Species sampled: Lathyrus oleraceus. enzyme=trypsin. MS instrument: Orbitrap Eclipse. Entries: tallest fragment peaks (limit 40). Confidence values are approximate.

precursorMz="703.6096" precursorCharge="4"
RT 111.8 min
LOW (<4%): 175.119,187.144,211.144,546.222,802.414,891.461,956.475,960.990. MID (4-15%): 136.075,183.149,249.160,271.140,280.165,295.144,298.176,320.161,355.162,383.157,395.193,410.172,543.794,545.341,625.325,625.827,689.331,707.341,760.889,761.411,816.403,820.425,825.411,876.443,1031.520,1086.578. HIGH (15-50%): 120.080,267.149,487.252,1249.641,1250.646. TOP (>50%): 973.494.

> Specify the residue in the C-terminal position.
Arginine, R.

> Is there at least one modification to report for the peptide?
Yes (deamidation on N13).

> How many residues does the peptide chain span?
A total of 25 residues.

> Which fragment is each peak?
175.119 is y(1), 545.341 is y(4), 761.411 is y(6), 876.443 is y(7), 973.494 is y(8), 487.252 is y(8)++, 1086.578 is y(9), 543.794 is y(9)++, 1249.641 is y(10), 625.325 is y(10)++, 760.889 is y(13)++, 825.411 is y(14)++, 960.990 is y(17)++, 295.144 is b(2), 410.172 is b(3), 707.341 is b(6), 820.425 is b(7), 891.461 is b(8), 956.475 is y(8)-NH3, 816.403 is y(14)-H2O++, 689.331 is b(6)-H2O, 802.414 is b(7)-H2O, 1031.520 is b(10)-H2O, 267.149 is a(2), 183.149 is PL-CO internal, 211.144 is PL internal, 280.165 is PLS-H2O internal, 298.176 is PLS internal, 320.161 is GVY internal, 120.080 is F immonium, 136.075 is Y immonium, 625.827 is y(10)++ iso1, 1250.646 is y(10) iso1

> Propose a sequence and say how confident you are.
FFDPLSLAGTIEN[+0.9840]GVYIPDTDKLER (confidence 95%)

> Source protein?
Chlorophyll a-b binding protein, chloroplastic (KIW84_015744, A0A9D5BRN9, Pisum sativum), residues 201 to 225; it is shared, with other genes numbering 1.

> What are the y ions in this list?
y1, y4, y6, y7, y8, y9, y10, y13, y14 and y17.

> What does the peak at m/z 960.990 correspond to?
The ion observed at m/z 960.990 is y(17)++. It represents the last 17 residues (GTIENGVYIPDTDKLER), charge 2+.